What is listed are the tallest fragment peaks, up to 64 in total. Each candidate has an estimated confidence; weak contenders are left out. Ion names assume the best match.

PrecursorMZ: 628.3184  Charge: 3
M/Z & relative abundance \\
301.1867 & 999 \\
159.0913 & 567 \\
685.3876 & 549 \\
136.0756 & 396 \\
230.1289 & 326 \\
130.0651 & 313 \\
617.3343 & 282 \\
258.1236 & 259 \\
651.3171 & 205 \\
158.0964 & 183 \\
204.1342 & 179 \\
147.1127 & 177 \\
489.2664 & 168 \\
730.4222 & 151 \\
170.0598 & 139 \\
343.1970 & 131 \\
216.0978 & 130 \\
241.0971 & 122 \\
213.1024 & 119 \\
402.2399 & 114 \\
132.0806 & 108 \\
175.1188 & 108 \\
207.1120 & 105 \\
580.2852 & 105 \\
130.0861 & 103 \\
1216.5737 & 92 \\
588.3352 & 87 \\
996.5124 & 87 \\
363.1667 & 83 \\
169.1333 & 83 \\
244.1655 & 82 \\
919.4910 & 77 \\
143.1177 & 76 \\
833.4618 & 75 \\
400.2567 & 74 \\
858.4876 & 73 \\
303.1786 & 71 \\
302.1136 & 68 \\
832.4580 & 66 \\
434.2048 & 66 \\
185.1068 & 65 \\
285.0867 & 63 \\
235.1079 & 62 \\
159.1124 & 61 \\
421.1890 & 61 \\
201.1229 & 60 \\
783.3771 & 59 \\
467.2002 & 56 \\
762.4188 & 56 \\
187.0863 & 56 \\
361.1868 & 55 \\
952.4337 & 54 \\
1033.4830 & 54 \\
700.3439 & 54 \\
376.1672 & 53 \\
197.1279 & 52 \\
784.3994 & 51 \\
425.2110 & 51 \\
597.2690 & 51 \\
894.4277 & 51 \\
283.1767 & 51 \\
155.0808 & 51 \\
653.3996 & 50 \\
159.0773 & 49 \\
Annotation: 147.1127 = y1 +K | 244.1655 = y2 +P | 301.1867 = y3 +G | 489.2664 = y5 +ST | 588.3352 = y6 +V | 685.3876 = y7 +P | 343.1970 = y7++ | 832.4580 = y8 +F | 919.4910 = y9 +S | 201.1229 = b2 +LS | 425.2110 = b4 +HS | 700.3439 = b6 +QF | 130.0861 = y1-NH3 | 283.1767 = y3-H2O | 783.3771 = b7-H2O | 1033.4830 = b9-H2O | 363.1667 = int(SQF) | 136.0756 = imm. Y
Match: LSHSQFTYSFPVSTGPK 99%
Chemical formula: C87H127N21O26; Monoisotopic mass: 1881.9261 Da; Precursor error: +3.9 ppm; Matched intensity: 38%; Backbone bonds with an ion: 11 of 16; Precursor neutral mass: 1881.933 Da; Order not fixed by the main ion series: L1-S2, H3-S4, Q5-F6, T7-Y8, S13-T14

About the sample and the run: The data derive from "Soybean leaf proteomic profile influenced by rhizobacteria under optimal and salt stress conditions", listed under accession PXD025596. This one is from Glycine max. The sample: material: leaf; setting: growth chamber, vermiculite; time: 28 days after planting. The digest was prepared with trypsin. Run on Q Exactive HF.